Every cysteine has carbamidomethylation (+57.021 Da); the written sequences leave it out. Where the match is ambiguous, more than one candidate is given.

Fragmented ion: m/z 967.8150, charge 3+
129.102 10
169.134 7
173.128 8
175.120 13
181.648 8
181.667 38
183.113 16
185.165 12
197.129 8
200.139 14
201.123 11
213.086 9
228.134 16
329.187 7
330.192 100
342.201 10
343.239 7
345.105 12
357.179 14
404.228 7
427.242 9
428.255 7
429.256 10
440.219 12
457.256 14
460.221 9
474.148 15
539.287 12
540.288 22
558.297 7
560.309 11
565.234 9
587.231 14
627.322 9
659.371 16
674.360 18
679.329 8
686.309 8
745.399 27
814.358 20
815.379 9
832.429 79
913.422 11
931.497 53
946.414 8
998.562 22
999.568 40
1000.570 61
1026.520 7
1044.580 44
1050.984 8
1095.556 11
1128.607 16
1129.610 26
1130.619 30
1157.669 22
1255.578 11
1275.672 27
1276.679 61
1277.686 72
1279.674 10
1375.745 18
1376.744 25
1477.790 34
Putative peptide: DNDELVGAVLCSAGDDLLLVSANGQSIR - confident
Mods: only the fixed ones
Formula: C120H201N35O46S
Error: +1.6 ppm
Species: Mycobacterium tuberculosis
Precursor neutral mass: 2900.423 Da
Order taken from the database: D1-D3, G7-A8, C11-L17, G24-I27
Peak identities: 832.429: y8, 931.497: y9, 1044.580: y10, 745.399: y7, 1157.669: y11, 814.358: b8, 674.360: y6, 228.134: VGA internal, 474.148: b4, 587.231: b5, 175.120: y1, 345.105: b3, 1255.578: b12-H2O, 560.309: y5, 913.422: b9, 342.201: ELV internal, 460.221: VLCS internal, 686.309: b6, 1026.520: b10

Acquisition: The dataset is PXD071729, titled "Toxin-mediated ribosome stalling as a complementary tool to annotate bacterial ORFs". Species sampled: Mycobacterium tuberculosis H37Rv. Cleaved with trypsin. Data acquired on Orbitrap Eclipse.